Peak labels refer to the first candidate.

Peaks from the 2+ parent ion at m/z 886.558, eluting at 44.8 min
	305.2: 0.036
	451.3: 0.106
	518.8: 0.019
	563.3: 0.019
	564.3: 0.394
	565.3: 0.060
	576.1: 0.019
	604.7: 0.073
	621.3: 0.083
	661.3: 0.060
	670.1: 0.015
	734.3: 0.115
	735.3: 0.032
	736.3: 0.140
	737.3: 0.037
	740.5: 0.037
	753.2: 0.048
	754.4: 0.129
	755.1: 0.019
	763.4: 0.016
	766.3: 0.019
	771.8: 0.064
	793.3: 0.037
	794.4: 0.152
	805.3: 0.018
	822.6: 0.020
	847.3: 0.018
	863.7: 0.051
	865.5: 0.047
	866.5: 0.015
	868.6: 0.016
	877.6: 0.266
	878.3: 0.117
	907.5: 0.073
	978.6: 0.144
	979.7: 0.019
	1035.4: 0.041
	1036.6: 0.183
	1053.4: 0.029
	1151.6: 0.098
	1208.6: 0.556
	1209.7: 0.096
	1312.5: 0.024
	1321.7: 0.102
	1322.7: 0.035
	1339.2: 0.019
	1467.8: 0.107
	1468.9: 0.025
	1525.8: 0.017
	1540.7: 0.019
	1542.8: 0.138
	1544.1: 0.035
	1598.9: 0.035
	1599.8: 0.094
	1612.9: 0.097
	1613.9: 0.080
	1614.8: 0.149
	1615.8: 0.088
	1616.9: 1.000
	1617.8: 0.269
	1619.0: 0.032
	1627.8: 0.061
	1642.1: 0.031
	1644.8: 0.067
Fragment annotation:
mz,ion
451.3,y1
564.3,y2
794.4,y4
907.5,y5
865.5,b2
978.6,b3
1208.6,b5
1321.7,b6
877.6,p-18^2+
878.3,p-17^2+
565.3,y2 isotope
866.5,b2 isotope
979.7,b3 isotope
1209.7,b5 isotope
1322.7,b6 isotope
Candidate: [+304.2071]-K[+304.2071]QLDDLK[+304.2071]
Assignment confidence: 80%
Lower-ranked matches: another sequence or form (confidence 20%)

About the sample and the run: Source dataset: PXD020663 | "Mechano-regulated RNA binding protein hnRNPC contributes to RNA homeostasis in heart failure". The specimen is from Homo sapiens. The proteins had been digested by trypsin. Which instrument and fragmentation? Orbitrap Fusion Lumos and CID. Fragment masses are of low resolution, good to about 0.5 m/z.